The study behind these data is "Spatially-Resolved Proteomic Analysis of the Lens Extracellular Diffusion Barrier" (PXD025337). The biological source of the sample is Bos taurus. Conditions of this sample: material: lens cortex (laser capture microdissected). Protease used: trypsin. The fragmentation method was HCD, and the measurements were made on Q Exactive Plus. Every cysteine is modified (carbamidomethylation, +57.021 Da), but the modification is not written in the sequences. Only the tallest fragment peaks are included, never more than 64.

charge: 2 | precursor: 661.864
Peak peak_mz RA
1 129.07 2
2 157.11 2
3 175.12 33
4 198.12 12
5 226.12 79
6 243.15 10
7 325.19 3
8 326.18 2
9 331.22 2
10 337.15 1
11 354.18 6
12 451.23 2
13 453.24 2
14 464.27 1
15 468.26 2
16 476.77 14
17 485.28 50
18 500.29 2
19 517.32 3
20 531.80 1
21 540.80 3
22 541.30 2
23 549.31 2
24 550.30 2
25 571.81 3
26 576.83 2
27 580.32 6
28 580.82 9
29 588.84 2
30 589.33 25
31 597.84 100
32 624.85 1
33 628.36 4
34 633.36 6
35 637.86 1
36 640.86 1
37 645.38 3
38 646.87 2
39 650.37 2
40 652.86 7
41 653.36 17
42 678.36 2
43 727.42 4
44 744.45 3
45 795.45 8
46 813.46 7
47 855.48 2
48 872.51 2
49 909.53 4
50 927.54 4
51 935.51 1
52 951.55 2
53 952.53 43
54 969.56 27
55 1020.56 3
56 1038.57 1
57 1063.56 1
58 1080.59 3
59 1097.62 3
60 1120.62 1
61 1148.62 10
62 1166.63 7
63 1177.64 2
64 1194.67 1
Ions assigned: y1 +R 175.12 | y2 +R 331.22 | y4 +SV 517.32 | y5 +Q 645.38 | y6 +V 744.45 | y7 +Q 872.51 | y8 +P 969.56 | y8++ 485.28 | y9 +Q 1097.62 | y9++ 549.31 | y10 +P 1194.67 | y10++ 597.84 | y11++ +A 633.36 | b2 +GA 129.07 | b3 +P 226.12 | b4 +Q 354.18 | b5 +P 451.23 | b7 +QV 678.36 | b11 1148.62 | y1-H2O 157.11 | y4-NH3 500.29 | y5-NH3 628.36 | y6-NH3 727.42 | y7-NH3 855.48 | y8-H2O 951.55 | y8-NH3 952.53 | y8-NH3++ 476.77 | y9-NH3 1080.59 | y9-NH3++ 540.80 | y10-NH3 1177.64 | y10-H2O++ 588.84 | y10-NH3++ 589.33 | y11-NH3++ 624.85 | b4-NH3 337.15 | a3 198.12 | a4 326.18 | a7 650.37 | a11 1120.62 | precursor-H2O++ 652.86 | precursor-NH3++ 653.36 | int(PQV) 325.19 | int(QPQV) 453.24 | int(PQPQV) 550.30
Peptide call: GAPQPQVQSVRR
Reliability: high, 90%
Mods: none
Molecular formula: C55H95N21O17
Share of listed intensity explained: 87%
Cleavages seen: 10 of 11
Protein match: Beta-crystallin B2 (CRYBB2, P02522)
Protein positions: 178-189
Organism: Bos taurus
Peptide ends: one end was not made by the enzyme